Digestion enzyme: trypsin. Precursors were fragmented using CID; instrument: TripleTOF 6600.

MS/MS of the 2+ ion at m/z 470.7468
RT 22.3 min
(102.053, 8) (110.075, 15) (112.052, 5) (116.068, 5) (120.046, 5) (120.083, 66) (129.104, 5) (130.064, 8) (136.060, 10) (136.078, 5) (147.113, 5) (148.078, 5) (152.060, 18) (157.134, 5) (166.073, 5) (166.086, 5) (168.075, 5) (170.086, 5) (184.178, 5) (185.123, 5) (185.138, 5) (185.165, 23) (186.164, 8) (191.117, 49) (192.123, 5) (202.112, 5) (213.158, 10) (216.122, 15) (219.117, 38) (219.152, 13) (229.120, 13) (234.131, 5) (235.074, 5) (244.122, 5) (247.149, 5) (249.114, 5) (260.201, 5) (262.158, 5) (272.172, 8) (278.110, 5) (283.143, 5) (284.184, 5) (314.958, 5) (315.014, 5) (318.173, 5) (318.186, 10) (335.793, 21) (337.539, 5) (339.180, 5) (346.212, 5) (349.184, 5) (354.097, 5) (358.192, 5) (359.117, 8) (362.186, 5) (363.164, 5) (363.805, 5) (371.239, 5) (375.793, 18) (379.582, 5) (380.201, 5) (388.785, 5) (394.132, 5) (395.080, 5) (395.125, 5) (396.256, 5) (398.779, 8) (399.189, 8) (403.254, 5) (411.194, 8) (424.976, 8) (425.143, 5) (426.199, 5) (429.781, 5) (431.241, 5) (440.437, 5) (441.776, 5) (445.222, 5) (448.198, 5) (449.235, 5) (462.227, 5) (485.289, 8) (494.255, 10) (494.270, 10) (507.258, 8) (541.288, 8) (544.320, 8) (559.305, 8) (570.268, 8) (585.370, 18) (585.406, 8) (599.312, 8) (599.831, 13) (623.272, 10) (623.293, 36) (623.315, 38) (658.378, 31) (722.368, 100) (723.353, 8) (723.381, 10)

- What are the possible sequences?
  AFVESM[Oxidation]IK (90%)

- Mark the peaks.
  imm(F)	120.083
y1-H2O	129.104
y1	147.113
a2	191.117
b2	219.117
y2	260.201
b3	318.186
y4	494.270
y5	623.315